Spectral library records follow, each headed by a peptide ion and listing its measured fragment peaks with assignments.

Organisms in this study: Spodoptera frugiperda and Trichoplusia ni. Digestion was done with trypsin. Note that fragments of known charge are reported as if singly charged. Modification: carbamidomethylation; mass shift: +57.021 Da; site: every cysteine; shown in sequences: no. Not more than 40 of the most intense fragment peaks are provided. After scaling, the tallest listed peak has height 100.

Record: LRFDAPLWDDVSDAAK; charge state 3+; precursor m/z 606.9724
120.081 6 imm(F)
129.103 4 y1-H2O
147.112 5 y1
159.092 48 imm(W)
166.532 4
170.886 4
176.270 4
183.149 5
221.086 9
225.043 10
244.164 4
285.088 5
295.101 6
350.692 19 b6++
444.213 5
446.027 5
491.246 19 y5
492.662 6
495.214 7 y9-NH3++
530.803 4
532.290 29 b4
590.311 16 y6
603.326 71 b5
699.067 6
705.346 24 y7
785.467 33 a7
813.461 100 b7
820.372 54 y8
995.277 6
1006.447 21 y9
Estimated confidence: 0.99

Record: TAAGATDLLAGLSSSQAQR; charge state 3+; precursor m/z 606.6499
143.118 2
145.097 16 a2
173.092 15 b2
175.120 9 y1
178.237 4
239.096 2
244.129 4 b3
303.176 5 y2
357.186 2 y3-NH3
372.194 2 b5
374.217 7 y3
398.168 2
416.177 2
485.248 4 y4-NH3
502.271 9 y4
570.254 5 b7-H2O
588.262 12 b7
589.310 23 y5
642.343 2
676.337 50 y6
683.336 15 b8-H2O
701.347 22 b8
713.383 2
727.351 6
745.367 2 y7-H2O
746.348 2 y7-NH3
763.370 100 y7
796.418 7 b9-H2O
814.431 15 b9
876.456 12 y8
885.469 5 b10
915.469 2 y9-H2O
916.471 2 y9-H2O 13C
924.476 10 b11-H2O
933.476 64 y9
942.493 8 b11
975.505 4
986.499 2 y10-H2O
1004.514 44 y10
1117.590 8 y11
Estimated confidence: 0.99

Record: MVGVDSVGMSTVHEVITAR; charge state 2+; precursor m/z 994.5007
129.102 3
170.060 6
175.120 3 y1
178.201 2
178.207 3
203.122 12 a2
231.117 10 b2
272.125 2 internal GVD
288.137 16 b3
341.146 2
347.204 3 y3
359.156 2 internal GVDS
359.210 2
371.198 5
440.216 3
460.289 6 y4
502.239 2 b5
559.357 7 y5
571.256 2 b6-H2O
674.092 2
688.401 11 y6
709.319 2
743.889 2 y14++
825.458 21 y7
879.948 2
924.526 9 y8
1025.574 11 y9
1112.606 23 y10
1243.646 17 y11
1245.635 2
1300.669 100 y12
1302.662 12
1399.718 11
1401.715 2
1486.779 13 y14
1601.794 18 y15
1602.813 26
1757.909 2
1758.899 3
1987.984 18 precursor
Estimated confidence: 0.99

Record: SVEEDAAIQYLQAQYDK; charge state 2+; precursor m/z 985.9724
125.798 14
135.122 14
154.267 16
159.113 40 a2
163.165 15
165.997 17
187.108 34 b2
405.215 25 internal IQY
425.203 28 y3
536.234 24 y4-NH3
553.268 35 y4
587.284 32
604.301 29
624.300 86 y5
662.734 20
684.276 22 b7-H2O
702.297 25 b7
735.328 34 y6-NH3
737.096 21
752.351 33 y6
865.451 29 y7
932.938 26
945.930 66
954.448 96
1028.505 88 y8
1139.547 65 y9-NH3
1156.567 100 y9
1269.641 80 y10
1270.662 65
1340.695 34 y11
Estimated confidence: 0.99